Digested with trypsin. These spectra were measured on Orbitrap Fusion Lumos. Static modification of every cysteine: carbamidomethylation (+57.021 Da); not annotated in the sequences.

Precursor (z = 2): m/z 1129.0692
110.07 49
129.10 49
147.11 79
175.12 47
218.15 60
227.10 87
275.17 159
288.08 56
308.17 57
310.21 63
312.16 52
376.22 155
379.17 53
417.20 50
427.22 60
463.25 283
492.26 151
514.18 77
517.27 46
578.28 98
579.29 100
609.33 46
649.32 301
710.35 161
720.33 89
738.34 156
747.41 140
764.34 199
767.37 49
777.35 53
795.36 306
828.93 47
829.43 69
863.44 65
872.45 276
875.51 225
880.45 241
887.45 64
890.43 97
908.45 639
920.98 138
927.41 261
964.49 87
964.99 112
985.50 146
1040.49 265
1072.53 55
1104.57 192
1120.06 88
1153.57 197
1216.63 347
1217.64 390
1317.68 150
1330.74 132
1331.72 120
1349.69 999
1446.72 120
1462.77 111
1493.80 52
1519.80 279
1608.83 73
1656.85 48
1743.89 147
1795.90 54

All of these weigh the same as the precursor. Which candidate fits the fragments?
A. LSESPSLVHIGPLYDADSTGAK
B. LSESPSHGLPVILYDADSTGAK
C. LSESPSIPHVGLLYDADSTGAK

Best fit: B
How many b and y ions match? 24 for A, 31 for B and 27 for C.

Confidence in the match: secure, 99%
Peak identities: y1 (147.11); y2 (218.15); y3 (275.17); y4 (376.22); y5 (463.25); y6 (578.28); y7 (649.32); y8 (764.34); y9 (927.41); y10 (1040.49); y11 (1153.57); y13 (1349.69); y14 (1462.77); y15 (1519.80); y16 (1656.85); y16^2+ (828.93); y17 (1743.89); y17^2+ (872.45); y18^2+ (920.98); y19^2+ (964.49); y21^2+ (1072.53); b4 (417.20); b7 (738.34); b8 (795.36); b9 (908.45); b11 (1104.57); b12 (1217.64); b12^2+ (609.33); b13 (1330.74); b14 (1493.80); b15 (1608.83); y1-18 (129.10); y17-18^2+ (863.44); b3-18 (312.16); b7-18 (720.33); b8-18 (777.35); b9-18 (890.43); a7 (710.35); a8 (767.37); a9 (880.45); precursor-18^2+ (1120.06); internal HGL (308.17); internal LPV (310.21); internal PSHG (379.17); internal PSHGL (492.26); immonium H (110.07); y16^2+ M+1 (829.43); y19^2+ M+1 (964.99)